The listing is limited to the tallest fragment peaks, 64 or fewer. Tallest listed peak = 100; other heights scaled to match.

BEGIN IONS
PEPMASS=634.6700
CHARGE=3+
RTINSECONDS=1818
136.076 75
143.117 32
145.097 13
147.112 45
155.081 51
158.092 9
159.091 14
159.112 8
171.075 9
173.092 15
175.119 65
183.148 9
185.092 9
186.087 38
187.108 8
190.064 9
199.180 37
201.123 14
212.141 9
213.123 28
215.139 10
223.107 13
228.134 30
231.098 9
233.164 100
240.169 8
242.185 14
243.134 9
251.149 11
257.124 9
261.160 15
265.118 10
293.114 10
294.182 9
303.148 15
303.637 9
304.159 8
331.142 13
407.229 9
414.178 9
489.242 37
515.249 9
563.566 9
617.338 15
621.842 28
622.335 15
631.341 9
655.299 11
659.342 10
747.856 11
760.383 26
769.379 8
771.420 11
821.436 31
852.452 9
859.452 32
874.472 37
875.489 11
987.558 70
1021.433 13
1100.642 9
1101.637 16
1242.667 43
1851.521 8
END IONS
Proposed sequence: FLTDTSHLLSAVKGQER 90%
Elemental formula: C83H136N24O27
Monoisotopic mass: 1901.0007 Da
Bond coverage: 8 of 16
Taxon: Homo sapiens
Observed mass: 1900.988 Da
Order not fixed by the main ion series: F1-L2, T3-H7, S10-V12, G14-Q15
Annotated peaks: {"175.12": "y1 +R", "304.16": "y2 +E", "489.24": "y4 +GQ", "617.34": "y5 +K", "874.47": "y8 +SAV", "987.56": "y9 +L", "1100.64": "y10 +L", "821.44": "y15++", "261.16": "b2 +FL", "158.09": "y1-NH3", "233.16": "a2"}

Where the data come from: Derived from Homo sapiens. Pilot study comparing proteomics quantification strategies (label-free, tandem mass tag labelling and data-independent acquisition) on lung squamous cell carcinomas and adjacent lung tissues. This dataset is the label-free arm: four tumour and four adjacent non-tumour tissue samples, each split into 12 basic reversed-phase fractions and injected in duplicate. Experimental condition: material: lung tissue; clinical group: lung squamous cell carcinoma tumor; method: label-free LC-MS/MS, Q Exactive, basic reversed-phase fractionation; fraction: bRPLC fraction 02. Protease for the digest: trypsin. How were the ions fragmented? By HCD.